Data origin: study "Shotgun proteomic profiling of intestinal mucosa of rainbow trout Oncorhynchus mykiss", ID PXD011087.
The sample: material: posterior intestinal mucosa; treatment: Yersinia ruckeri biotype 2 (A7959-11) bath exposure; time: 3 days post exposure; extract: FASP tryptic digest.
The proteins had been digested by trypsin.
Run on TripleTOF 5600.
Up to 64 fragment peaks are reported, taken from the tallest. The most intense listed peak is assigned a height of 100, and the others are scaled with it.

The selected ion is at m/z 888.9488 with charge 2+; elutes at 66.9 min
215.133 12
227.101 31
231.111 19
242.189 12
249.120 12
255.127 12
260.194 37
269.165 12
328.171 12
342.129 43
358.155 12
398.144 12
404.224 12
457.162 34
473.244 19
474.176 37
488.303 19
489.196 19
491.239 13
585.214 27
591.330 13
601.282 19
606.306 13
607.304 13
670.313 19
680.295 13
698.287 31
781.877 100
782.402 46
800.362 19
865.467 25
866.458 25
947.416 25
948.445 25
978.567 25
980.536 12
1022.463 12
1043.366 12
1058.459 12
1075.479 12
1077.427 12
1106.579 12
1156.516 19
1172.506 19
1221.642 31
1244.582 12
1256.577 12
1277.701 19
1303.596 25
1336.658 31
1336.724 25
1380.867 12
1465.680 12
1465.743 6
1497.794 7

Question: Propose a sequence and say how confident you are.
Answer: LTPEDDQIFTEVELK (99%)

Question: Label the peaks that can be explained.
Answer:
260.194  y2
342.129  int(PED)
488.303  y4
585.214  int(PEDDQ)
781.877  y13++
865.467  y7
978.567  y8
1221.642  y10
1336.658  y11
1465.680  y12

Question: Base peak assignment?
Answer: That peak, m/z 781.877, is y13++: the last 13 residues (PEDDQIFTEVELK), charge 2+.

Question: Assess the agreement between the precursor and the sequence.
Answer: m/z (calc) = 888.9487; error = +0.1 ppm.

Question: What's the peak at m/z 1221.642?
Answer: At m/z 1221.642 the ion is y10, which denotes the last 10 residues (DQIFTEVELK), charge 1+.